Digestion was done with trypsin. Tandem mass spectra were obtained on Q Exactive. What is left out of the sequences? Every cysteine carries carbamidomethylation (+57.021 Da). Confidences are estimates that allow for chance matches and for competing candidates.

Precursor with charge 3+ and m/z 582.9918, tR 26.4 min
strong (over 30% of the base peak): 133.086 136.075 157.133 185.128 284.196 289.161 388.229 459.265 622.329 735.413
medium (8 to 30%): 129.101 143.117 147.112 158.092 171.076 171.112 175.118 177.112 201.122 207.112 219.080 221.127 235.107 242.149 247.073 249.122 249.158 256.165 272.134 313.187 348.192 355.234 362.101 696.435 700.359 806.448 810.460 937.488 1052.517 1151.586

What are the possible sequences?
ALVALGAVDMALYAVGGR (confidence 99%)

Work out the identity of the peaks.
175.118 [y1], 289.161 [y3], 388.229 [y4], 459.265 [y5], 622.329 [y6], 735.413 [y7], 806.448 [y8], 937.488 [y9], 1052.517 [y10], 1151.586 [y11], 185.128 [b2], 284.196 [b3], 355.234 [b4], 158.092 [y1-NH3], 272.134 [y3-NH3], 157.133 [a2], 143.117 [internal-VA-CO], 171.112 [internal-VA], 207.112 [internal-YA-CO], 219.080 [internal-DM-CO], 235.107 [internal-YA], 242.149 [internal-ALG], 247.073 [internal-DM], 313.187 [internal-ALGA], 348.192 [internal-ALY], 136.075 [imm. Y]

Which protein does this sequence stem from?
Complement C4-B (C4b, P01029), residues 595 to 612; it is shared, with other genes numbering 1.

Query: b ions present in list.
b2, b3 and b4.

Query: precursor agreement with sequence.
Since the calculated m/z is 582.9906, the error works out to +2.1 ppm.

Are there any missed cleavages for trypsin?
No.